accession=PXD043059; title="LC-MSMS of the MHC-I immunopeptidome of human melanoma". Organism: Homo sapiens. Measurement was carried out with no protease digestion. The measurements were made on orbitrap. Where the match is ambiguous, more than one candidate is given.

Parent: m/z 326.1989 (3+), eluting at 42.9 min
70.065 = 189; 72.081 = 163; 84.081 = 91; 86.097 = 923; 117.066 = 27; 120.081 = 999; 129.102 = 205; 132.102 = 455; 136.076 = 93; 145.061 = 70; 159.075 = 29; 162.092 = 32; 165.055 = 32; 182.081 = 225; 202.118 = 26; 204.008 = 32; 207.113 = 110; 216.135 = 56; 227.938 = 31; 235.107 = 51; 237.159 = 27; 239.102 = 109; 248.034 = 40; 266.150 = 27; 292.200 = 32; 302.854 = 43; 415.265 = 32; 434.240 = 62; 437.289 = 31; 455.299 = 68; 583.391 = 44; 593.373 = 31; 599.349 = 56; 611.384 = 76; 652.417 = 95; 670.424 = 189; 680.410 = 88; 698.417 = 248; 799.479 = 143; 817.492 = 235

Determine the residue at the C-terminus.
Leucine or isoleucine (L/I).

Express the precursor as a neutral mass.
First m/z − 1.00728, then × 3: 975.575 Da.

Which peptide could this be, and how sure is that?
FSKAKPSVL (probable, 95%)

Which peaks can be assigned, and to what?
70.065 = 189 immonium P; 72.081 = 163 immonium V; 84.081 = 91 immonium K-NH3; 86.097 = 923 immonium L/I; 117.066 = 27 ?; 120.081 = 999 immonium F; 129.102 = 205 ?; 132.102 = 455 y1; 136.076 = 93 ?; 145.061 = 70 ?; 159.075 = 29 ?; 162.092 = 32 ?; 165.055 = 32 ?; 182.081 = 225 ?; 202.118 = 26 ?; 204.008 = 32 ?; 207.113 = 110 a2; 216.135 = 56 internal-SK; 227.938 = 31 ?; 235.107 = 51 b2; 237.159 = 27 ?; 239.102 = 109 ?; 248.034 = 40 ?; 266.150 = 27 ?; 292.200 = 32 ?; 302.854 = 43 ?; 415.265 = 32 y8++; 434.240 = 62 b4; 437.289 = 31 ?; 455.299 = 68 ?; 583.391 = 44 ?; 593.373 = 31 ?; 599.349 = 56 ?; 611.384 = 76 ?; 652.417 = 95 ?; 670.424 = 189 ?; 680.410 = 88 ?; 698.417 = 248 ?; 799.479 = 143 ?; 817.492 = 235 ?

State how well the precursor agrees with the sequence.
Referenced to the computed m/z of 326.1990, the error is -0.5 ppm.

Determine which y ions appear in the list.
y1 and y8.

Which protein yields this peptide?
Cyclin-G1 (CCNG1, P51959), residues 195 to 203; the same sequence is also encoded elsewhere (other genes: 1).